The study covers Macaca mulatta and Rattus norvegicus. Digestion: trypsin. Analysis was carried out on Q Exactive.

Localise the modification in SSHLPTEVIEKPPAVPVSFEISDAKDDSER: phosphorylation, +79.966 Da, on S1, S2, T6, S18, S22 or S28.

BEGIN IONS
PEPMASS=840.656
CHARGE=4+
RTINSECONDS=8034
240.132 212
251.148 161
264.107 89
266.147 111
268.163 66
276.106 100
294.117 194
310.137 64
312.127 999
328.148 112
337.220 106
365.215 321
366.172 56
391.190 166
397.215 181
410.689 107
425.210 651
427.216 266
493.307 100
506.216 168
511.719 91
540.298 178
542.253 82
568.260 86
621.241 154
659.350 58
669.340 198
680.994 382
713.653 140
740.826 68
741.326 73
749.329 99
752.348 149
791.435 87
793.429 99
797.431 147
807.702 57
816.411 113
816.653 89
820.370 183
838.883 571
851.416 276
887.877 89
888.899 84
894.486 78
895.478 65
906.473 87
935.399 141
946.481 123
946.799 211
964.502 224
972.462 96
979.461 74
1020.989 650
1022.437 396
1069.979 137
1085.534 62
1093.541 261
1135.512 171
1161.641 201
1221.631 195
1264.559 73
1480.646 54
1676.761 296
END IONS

The observation of y9(2+) at 511.719, y9 at 1022.437 and y10 at 1135.512 is consistent with S18 and inconsistent with S22. Agreement with y7 at 820.370, y9 at 1022.437 and y10 at 1135.512 is found for S18 but not for S28. Ion(s) b8 at 851.416, b9 at 964.502 and b10 at 1093.541: match for S18, no match for T6. site: S18 | peptide: SSHLPTEVIEKPPAVPVS[Phospho]FEISDAKDDSER.

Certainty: high
Fragment ions: 251.148 [int(HL)], 266.147 [int(PPA)], 268.163 [int(PAV)], 294.117 [b3-H2O], 310.137 [int(PTE-H2O)], 312.127 [b3], 328.148 [int(PTE)], 365.215 [int(PPAV)], 391.190 [y3], 397.215 [a4], 410.689 [y7(2+)], 425.210 [b4], 427.216 [int(PTEV)], 506.216 [y4], 511.719 [y9(2+)], 540.298 [int(PTEVI)], 568.260 [y10(2+)], 621.241 [y5], 669.340 [int(PTEVIE)], 713.653 [y19(3+)], 740.826 [y13-H3PO4(2+)], 741.326 [y13-H3PO4(2+) M+1], 749.329 [y6], 752.348 [b7], 793.429 [b15(2+)], 820.370 [y7], 838.883 [y15-H3PO4(2+)], 851.416 [b8], 887.877 [y15(2+)], 935.399 [y8], 946.481 [b9-H2O], 964.502 [b9], 972.462 [y18-H3PO4(2+)], 1020.989 [y19-H3PO4(2+)], 1022.437 [y9], 1069.979 [y19(2+)], 1093.541 [b10], 1135.512 [y10], 1221.631 [b11], 1264.559 [y11], 1480.646 [y13-H3PO4], 1676.761 [y15-H3PO4]